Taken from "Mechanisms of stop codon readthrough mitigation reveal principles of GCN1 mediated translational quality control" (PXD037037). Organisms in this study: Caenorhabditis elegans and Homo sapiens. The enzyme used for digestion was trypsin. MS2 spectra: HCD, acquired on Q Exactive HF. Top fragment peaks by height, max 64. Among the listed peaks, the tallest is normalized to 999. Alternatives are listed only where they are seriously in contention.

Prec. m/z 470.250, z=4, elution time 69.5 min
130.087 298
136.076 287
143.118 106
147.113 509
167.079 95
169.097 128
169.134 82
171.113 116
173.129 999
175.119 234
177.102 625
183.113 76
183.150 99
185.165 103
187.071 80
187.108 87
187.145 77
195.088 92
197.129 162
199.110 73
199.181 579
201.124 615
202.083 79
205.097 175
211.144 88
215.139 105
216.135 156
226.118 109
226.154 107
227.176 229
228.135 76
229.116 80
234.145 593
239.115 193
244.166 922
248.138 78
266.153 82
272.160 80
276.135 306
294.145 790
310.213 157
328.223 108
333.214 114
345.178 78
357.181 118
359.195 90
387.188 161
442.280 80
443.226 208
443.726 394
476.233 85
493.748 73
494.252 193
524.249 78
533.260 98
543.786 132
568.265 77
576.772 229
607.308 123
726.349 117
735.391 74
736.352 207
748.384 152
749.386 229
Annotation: 147.113 = y1, 234.145 = y2, 333.214 = y3, 735.391 = y6, 476.233 = y8^2, 533.260 = y9^2, 576.772 = y10^2, 726.349 = y13^2, 227.176 = b2, 328.223 = b3, 130.087 = y1-NH3, 216.135 = y2-H2O, 359.195 = y6-H2O^2, 524.249 = y9-H2O^2, 568.265 = y10-NH3^2, 310.213 = b3-H2O, 199.181 = a2, 272.160 = internal TVA, 387.188 = internal TVAD
Proposed peptide: IITVADISNTDHQHVSK (prob. 99%)
PTMs: none | Explained intensity: 29% | Cleavages seen: 10 of 16 | Protein: C-type lectin domain-containing protein (clec-218, Q4W528) | Neutral mass: 1876.971 Da